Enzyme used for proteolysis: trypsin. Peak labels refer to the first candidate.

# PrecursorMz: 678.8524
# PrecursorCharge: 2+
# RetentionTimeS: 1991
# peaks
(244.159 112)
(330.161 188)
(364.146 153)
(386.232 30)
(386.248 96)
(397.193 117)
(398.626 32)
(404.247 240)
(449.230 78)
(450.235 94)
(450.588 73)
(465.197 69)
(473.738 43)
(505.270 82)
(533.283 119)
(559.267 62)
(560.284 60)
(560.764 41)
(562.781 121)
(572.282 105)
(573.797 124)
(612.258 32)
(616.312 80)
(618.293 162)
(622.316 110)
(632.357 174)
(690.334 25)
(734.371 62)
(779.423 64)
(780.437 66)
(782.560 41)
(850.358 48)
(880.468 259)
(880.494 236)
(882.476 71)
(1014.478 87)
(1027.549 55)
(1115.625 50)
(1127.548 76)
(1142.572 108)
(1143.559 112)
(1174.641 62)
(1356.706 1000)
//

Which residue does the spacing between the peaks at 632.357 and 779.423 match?
It works out to 147.066, which fits phenylalanine (F) (residue mass 147.068).

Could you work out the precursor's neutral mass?
A neutral mass of 1355.690 Da follows from (m/z − 1.00728) × 2.

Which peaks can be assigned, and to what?
y3 +EKK at 404.247, y4 +E at 533.283, y5 +V at 632.357, y6 +F at 779.423, y7 +T at 880.468, y8 +F at 1027.549, y9 +D at 1142.572, y10++ +T at 622.316, b3 +LTD at 330.161, y3-H2O at 386.232, y8-H2O++ at 505.270, y9-H2O++ at 562.781, int(TDF) at 364.146, int(TDFT) at 465.197

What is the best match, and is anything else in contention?
* LTDFTFVEEKK - 0.99

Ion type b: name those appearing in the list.
b3.

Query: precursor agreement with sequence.
Calculation gives m/z 678.8559, hence an error of -5.2 ppm.

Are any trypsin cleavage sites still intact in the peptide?
1 altogether: after K10.

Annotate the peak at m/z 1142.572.
You are looking at y9 at m/z 1142.572, which corresponds to the last 9 residues (DFTFVEEKK), charge 1+.